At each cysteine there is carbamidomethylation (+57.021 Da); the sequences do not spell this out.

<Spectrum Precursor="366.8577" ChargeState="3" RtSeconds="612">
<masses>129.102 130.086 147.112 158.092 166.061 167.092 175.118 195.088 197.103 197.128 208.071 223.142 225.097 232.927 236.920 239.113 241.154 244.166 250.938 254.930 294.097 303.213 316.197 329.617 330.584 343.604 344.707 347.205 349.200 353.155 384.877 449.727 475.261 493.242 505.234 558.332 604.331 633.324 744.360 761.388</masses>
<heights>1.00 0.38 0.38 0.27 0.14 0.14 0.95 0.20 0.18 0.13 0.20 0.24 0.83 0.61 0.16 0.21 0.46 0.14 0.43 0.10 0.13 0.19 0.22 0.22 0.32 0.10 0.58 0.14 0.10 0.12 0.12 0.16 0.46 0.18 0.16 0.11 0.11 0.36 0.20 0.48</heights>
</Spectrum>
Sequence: ISHQSQDRK (confidence 0.99)
Mass error: -5.9 ppm
Intensity explained: 30%
Cleavages seen: 6 of 8
Source protein: 14 kDa phosphohistidine phosphatase (Phpt1, Q9DAK9)
Organism: Mus musculus
Precursor neutral mass: 1097.551 Da
Peak identities:
129.102  y1-18
761.388  y6
130.086  y1-17
147.112  y1
633.324  y5
744.360  y6-17
303.213  y2
493.242  y8^2
449.727  y7^2
353.155  SHQ internal

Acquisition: Species sampled: Mus musculus. Cleaved with trypsin. Data were collected with HCD fragmentation on Q Exactive HF.